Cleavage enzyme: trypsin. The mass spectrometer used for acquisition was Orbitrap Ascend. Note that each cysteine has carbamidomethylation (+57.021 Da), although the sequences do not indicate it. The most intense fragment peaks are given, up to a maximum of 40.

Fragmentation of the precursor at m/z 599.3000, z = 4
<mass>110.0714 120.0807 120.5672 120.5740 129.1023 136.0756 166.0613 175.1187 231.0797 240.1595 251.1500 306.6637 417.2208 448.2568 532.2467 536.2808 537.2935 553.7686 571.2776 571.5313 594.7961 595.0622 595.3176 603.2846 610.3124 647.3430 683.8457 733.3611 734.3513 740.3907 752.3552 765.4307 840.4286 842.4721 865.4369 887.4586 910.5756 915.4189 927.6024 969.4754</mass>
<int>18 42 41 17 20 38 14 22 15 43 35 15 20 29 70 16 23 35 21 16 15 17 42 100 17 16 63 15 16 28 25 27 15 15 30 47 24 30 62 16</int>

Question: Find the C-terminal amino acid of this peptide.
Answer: That is arginine (R).

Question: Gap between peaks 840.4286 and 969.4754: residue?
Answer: The distance between the peaks is 129.0468, which fits the residue mass of glutamate (E), 129.0426.

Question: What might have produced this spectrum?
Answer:
* IHGDLESYIFLHELDGDKHR - 0.99

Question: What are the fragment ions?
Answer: 175.1187 is y(1), 306.6637 is y(5)(2+), 840.4286 is y(7), 969.4754 is y(8), 553.7686 is y(9)(2+), 610.3124 is y(10)(2+), 683.8457 is y(11)(2+), 740.3907 is y(12)(2+), 865.4369 is y(14)(2+), 251.1500 is b(2), 536.2808 is b(5), 752.3552 is b(7), 915.4189 is b(8), 537.2935 is y(4)-H2O, 734.3513 is b(7)-H2O, 594.7961 is precursor-H2O(4+), 110.0714 is immonium H, 120.0807 is immonium F, 136.0756 is immonium Y